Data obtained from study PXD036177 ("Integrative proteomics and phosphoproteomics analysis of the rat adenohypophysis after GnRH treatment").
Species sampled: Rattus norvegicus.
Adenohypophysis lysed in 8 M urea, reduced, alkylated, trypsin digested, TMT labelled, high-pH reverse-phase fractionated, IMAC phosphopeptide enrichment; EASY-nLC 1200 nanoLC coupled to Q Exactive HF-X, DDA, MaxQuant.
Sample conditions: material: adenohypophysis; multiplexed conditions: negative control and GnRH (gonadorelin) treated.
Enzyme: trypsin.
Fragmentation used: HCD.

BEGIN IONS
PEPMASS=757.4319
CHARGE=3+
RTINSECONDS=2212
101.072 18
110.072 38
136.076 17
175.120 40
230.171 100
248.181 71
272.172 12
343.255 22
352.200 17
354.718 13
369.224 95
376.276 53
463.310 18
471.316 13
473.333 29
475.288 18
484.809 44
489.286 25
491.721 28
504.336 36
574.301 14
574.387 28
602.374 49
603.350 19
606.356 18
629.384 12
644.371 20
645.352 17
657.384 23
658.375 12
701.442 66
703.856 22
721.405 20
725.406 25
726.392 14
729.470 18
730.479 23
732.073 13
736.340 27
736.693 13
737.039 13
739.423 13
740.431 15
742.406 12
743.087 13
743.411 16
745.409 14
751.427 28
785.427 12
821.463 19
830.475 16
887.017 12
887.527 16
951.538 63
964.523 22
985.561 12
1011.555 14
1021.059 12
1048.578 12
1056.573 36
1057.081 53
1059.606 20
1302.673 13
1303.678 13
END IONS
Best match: [TMT6plex]-LNATTSLEQDK[TMT6plex]IEPPR (confidence 0.99)
Mods: a TMT 6/10/11-plex tag on the N-terminus and a TMT 6/10/11-plex tag on K11; Formula: C93[13C]8H170N24[15N]2O32; Calculated mass: 2269.2684 Da; Mass error: +2.4 ppm; Bonds covered: 9 of 15; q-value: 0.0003; Protein: Wolframin ER transmembrane glycoprotein (Wfs1, E9PT53); Measured neutral mass: 2269.274 Da; Residues the ladder does not order: N2-T4, T5-E8, Q9-D10
Interpreted peaks:
imm(Q): 101.072
y(1): 175.120
cleaved tag: 230.171
y(2): 272.172
b(1): 343.255
y(3)-NH3: 352.200
y(3): 369.224
y(6)^2: 484.809
y(8)^2: 606.356
b(4): 629.384
precursor-H2O^3: 751.427
y(12)^2: 821.463
b(11)^2: 830.475
b(12)^2: 887.017
b(13)^2: 951.538
y(15)^2: 964.523
b(15)^2: 1048.578
b(8): 1059.606
b(10): 1302.673
b(10)+i: 1303.678